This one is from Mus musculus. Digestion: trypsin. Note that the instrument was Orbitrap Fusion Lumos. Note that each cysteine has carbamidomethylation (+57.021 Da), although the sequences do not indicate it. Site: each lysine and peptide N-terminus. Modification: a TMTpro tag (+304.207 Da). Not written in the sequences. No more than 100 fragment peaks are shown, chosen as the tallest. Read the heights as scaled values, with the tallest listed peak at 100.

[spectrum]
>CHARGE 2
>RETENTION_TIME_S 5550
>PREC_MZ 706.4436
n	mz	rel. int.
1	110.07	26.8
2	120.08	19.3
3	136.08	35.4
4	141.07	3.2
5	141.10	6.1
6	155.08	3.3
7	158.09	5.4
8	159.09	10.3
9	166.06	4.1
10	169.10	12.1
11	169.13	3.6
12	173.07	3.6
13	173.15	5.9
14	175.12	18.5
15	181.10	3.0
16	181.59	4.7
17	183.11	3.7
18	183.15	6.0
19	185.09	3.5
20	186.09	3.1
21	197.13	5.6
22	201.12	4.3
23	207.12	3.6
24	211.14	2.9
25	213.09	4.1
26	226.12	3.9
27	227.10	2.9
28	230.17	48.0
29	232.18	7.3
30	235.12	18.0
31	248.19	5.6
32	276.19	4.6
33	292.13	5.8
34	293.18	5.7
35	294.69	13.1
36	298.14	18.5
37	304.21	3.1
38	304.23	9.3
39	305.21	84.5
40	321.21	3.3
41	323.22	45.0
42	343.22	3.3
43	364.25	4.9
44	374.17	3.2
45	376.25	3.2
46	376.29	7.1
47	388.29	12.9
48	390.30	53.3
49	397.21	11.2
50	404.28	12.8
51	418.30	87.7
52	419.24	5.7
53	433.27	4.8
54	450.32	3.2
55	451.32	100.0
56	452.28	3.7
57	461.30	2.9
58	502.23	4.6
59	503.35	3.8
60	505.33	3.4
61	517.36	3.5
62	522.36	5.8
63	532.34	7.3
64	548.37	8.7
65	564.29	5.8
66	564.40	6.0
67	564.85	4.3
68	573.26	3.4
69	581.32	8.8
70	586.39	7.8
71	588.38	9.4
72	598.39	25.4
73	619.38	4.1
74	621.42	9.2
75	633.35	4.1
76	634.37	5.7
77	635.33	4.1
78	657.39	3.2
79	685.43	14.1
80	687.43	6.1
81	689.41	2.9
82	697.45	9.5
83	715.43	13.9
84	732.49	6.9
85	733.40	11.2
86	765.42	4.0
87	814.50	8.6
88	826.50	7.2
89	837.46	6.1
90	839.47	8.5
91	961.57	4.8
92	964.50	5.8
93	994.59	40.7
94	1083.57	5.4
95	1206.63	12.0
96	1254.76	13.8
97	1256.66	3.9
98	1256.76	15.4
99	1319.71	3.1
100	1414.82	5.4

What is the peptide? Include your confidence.
LPAEVFK 95%

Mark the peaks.
120.08 → imm F
298.14 → int(PAE)
305.21 → tag ion
390.30 → a1
397.21 → int(PAEV)
418.30 → b1
451.32 → y1
586.39 → b3
598.39 → y2
687.43 → a4
697.45 → y3
715.43 → b4
814.50 → b5
826.50 → y4
961.57 → b6
994.59 → y6